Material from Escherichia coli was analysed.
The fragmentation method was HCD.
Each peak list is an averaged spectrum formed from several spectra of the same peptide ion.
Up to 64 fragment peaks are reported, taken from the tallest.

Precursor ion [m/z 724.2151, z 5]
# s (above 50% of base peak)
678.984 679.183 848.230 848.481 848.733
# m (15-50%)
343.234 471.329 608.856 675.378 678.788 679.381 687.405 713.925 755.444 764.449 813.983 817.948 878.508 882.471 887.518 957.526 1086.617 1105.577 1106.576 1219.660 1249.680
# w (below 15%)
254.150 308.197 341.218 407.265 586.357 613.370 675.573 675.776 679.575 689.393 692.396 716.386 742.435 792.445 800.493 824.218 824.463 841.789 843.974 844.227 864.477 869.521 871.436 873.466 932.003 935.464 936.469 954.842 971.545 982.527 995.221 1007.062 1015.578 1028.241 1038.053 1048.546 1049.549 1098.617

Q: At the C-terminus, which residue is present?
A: Lysine, i.e. K.

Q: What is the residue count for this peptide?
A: The peptide is 33 residues long.

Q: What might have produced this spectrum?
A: VKPPIVIGDISRPAPITVEWAKYAQSLTDKPVK
Reliability: very strong, 99%

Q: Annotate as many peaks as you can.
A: 343.234 -> y3, 471.329 -> y4, 586.357 -> y5, 687.405 -> y6, 800.493 -> y7, 887.518 -> y8, 1015.578 -> y9, 1086.617 -> y10, 1249.680 -> y11, 689.393 -> y12^2, 817.948 -> y14^2, 882.471 -> y15^2, 932.003 -> y16^2, 982.527 -> y17^2, 957.526 -> y26^3, 995.221 -> y27^3, 1028.241 -> y28^3, 678.788 -> y31^5, 873.466 -> y15-18^2, 308.197 -> b3-17, 713.925 -> b14-17^2, 407.265 -> int PPIV, 678.984 -> y31^5 M+1, 679.183 -> y31^5 M+2, 679.381 -> y31^5 M+3